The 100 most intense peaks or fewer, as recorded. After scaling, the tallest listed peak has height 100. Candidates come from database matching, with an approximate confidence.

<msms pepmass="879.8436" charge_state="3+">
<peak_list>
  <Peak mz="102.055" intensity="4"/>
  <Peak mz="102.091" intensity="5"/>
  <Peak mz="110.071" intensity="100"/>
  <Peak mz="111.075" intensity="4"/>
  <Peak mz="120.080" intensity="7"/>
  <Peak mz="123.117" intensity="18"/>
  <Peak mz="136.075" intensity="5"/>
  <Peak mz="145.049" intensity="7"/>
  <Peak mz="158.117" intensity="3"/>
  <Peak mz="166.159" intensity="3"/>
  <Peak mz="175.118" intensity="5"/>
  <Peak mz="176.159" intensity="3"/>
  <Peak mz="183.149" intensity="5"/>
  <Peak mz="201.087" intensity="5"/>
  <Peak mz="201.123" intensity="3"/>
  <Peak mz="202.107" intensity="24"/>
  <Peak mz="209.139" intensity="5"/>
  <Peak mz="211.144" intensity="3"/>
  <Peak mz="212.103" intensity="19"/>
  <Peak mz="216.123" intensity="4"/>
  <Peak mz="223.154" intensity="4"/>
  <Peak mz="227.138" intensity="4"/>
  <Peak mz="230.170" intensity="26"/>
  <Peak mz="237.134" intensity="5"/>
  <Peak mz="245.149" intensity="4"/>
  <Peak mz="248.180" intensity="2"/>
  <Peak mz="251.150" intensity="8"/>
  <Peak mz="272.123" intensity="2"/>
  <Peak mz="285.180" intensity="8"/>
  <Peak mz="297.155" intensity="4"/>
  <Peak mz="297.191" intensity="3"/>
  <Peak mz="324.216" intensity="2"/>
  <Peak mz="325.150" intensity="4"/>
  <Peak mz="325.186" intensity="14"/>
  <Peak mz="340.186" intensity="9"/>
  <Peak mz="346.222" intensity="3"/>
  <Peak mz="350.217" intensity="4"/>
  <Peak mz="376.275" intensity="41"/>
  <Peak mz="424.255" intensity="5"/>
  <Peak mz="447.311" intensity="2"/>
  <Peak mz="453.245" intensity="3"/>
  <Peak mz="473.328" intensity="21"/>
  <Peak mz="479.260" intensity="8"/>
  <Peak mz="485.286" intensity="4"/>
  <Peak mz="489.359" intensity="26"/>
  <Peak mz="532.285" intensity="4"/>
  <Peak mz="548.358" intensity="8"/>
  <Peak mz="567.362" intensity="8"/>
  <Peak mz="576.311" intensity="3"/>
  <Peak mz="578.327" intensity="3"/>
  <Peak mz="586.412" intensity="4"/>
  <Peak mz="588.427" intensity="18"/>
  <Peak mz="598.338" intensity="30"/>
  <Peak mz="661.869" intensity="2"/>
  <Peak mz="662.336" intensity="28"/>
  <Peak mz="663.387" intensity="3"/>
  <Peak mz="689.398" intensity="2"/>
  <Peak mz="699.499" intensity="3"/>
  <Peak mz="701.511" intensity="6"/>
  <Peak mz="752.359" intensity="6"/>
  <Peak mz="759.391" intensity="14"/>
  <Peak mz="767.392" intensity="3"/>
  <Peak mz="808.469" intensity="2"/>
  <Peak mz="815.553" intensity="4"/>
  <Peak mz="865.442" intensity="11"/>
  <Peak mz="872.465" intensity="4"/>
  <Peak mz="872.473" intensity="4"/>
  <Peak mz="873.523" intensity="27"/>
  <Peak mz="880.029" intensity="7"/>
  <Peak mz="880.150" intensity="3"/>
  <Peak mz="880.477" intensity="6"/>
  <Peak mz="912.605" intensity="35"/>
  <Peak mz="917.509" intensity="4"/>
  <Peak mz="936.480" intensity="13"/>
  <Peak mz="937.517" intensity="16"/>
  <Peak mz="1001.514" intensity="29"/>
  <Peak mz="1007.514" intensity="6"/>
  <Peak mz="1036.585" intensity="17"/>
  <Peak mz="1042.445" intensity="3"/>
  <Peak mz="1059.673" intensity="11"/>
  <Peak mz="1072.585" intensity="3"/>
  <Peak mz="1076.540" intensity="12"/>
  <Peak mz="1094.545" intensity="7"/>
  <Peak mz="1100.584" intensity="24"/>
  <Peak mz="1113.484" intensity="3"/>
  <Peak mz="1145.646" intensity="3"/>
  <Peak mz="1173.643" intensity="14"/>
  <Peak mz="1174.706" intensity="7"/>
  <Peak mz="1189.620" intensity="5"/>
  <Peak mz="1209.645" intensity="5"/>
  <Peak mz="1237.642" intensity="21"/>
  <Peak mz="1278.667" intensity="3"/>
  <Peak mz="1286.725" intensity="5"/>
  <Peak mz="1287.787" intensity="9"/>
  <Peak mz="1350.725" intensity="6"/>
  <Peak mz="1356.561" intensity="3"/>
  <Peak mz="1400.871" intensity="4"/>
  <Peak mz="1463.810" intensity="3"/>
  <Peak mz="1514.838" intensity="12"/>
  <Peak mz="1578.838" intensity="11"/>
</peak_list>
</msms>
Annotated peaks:
imm. E	102.055
imm. H	110.071
imm. H iso1	111.075
imm. F	120.080
int PL-CO	183.149
int VH-CO	209.139
int PL	211.144
int PN	212.103
int HL-CO	223.154
cleaved tag	230.170
int VH	237.134
int HL	251.150
int PNI	325.186
int PLE	340.186
int VHL	350.217
y1	376.275
int PNIV	424.255
int LEVH	479.260
y2	489.359
int PLEVH	576.311
y3	588.427
b4-CH4SO	598.338
b4	662.336
int PLEVHL	689.398
y4	701.511
b5	759.391
b6-CH4SO	808.469
y5	815.553
b6	872.473
y6	912.605
b7-CH4SO	937.517
b7	1001.514
b8-CH4SO	1036.585
y7	1059.673
a8	1072.585
b8	1100.584
b9-CH4SO	1173.643
y8	1174.706
a9	1209.645
b9	1237.642
b10-CH4SO	1286.725
y9	1287.787
b10	1350.725
y10	1400.871
b11	1463.810
b12-CH4SO	1514.838
b12	1578.838
Proposed sequence: [TMT6plex]-GM[Oxidation]LDPLEVHLLDFPNIVIK[TMT6plex]
Match probability: 99%
Monoisotopic mass: 2636.5017 Da | Matched intensity: 67% | Bonds covered: 15 of 18 | Protein: MPN domain-containing protein (NEMVEDRAFT_v1g185061, A7S335) | Protein positions: 1806-1824 | Species: Nematostella vectensis | Observed mass: 2636.509 Da | Residues whose order the peaks leave open: G1-D4

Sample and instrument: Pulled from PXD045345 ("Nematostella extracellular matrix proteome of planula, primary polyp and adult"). Sample origin: Nematostella vectensis. Experimental condition: material: decellularized mesoglea (extracellular matrix). The proteins underwent trypsin digestion. The data come from Q Exactive.